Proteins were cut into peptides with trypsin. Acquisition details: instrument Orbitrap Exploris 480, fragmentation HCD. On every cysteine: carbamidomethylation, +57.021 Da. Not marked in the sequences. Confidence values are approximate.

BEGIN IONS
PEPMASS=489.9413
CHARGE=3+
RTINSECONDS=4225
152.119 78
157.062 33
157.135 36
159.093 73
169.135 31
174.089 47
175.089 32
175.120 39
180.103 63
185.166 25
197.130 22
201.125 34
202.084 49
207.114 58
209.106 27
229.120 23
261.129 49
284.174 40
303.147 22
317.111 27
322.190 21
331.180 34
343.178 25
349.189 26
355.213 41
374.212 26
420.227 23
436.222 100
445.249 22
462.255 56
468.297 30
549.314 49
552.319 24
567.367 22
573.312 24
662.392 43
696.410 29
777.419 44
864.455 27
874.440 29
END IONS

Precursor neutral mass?
In daltons, 1466.802, from (m/z − 1.00728) × 3.

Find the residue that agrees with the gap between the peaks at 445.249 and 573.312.
Difference 128.063, in line with glutamine (Q) (residue mass 128.059).

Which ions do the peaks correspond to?
y2 +HK (284.174), y3 +A (355.213), y4 +I (468.297), y5 +V (567.367), y6 +E (696.410), b2 +LM(ox) (261.129), b3 +L (374.212), b4 +A (445.249), b5 +Q (573.312), b2-CH4SO (197.130)

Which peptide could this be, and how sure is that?
LM(ox)LAQAQEVIAHK, almost certain

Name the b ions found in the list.
b2, b3, b4 and b5.